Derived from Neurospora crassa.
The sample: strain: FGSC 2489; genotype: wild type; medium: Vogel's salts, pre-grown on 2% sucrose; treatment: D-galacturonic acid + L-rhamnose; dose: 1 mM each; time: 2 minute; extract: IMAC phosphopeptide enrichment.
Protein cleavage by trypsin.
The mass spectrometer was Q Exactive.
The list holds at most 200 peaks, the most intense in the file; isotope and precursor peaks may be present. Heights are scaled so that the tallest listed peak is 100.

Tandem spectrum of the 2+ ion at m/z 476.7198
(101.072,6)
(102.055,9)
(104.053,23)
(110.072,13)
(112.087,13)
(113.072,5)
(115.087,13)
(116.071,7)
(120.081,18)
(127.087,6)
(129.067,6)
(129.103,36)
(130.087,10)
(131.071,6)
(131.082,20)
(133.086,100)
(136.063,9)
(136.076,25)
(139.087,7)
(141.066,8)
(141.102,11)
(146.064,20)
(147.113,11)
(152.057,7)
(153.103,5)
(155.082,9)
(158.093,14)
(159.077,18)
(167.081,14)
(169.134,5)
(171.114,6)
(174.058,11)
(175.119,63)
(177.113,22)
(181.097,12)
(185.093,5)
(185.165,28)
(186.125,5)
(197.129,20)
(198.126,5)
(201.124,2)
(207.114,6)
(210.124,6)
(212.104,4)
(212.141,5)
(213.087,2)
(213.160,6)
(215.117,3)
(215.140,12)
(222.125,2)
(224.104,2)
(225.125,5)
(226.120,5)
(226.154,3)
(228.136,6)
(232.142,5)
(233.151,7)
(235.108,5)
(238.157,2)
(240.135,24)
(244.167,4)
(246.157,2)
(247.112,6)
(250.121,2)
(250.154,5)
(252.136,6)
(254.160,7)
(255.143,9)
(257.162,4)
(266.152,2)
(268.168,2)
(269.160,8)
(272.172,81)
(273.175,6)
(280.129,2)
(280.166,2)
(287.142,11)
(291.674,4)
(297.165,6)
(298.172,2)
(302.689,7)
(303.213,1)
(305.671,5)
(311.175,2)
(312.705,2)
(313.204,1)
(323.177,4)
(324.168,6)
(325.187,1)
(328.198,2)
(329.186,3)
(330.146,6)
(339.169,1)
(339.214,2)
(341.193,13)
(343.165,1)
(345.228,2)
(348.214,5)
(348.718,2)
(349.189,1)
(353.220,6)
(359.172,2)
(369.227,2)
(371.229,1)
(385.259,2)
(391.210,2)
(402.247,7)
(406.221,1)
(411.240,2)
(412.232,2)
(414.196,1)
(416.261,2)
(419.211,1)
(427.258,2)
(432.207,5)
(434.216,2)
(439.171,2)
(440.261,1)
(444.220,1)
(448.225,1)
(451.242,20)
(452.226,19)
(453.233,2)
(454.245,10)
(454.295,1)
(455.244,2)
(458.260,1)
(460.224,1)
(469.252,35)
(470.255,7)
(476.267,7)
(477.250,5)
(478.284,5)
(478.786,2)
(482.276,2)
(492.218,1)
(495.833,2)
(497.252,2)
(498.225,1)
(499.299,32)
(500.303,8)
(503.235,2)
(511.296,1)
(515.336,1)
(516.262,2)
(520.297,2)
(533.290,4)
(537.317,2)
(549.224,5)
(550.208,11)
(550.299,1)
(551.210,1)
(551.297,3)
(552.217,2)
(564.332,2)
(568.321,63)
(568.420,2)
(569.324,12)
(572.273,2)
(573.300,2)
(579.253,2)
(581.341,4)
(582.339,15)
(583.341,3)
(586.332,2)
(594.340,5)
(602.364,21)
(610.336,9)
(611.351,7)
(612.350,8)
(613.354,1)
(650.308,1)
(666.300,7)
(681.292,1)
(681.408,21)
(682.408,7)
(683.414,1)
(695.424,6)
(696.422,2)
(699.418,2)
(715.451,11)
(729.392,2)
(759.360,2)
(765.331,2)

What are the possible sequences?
{"[Acetyl]-MIVQS[Phospho]PR": 0.99}

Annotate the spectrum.
272.17: y2, 568.32: y5-H3PO4, 175.12: y1, 469.25: y4-H3PO4, 104.05: M immonium, 681.41: y6-H3PO4, 146.06: a1, 158.09: y1-NH3, 112.09: R-NH3 immonium, 341.19: y3-H3PO4, 569.32: y5-H3PO4 M+1, 550.21: y4-NH3, 174.06: b1, 287.14: b2, 255.14: y2-NH3, 682.41: y6-H3PO4 M+1, 470.26: y4-H3PO4 M+1, 666.30: y5, 254.16: y2-H2O, 273.18: y2 M+1, 101.07: Q immonium, 549.22: y4-H2O, 439.17: y3, 551.21: y4-NH3 M+1, 683.41: y6-H3PO4 M+2

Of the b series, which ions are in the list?
b1 and b2.

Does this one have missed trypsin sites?
None were missed.

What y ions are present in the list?
y1, y2, y3 and y5.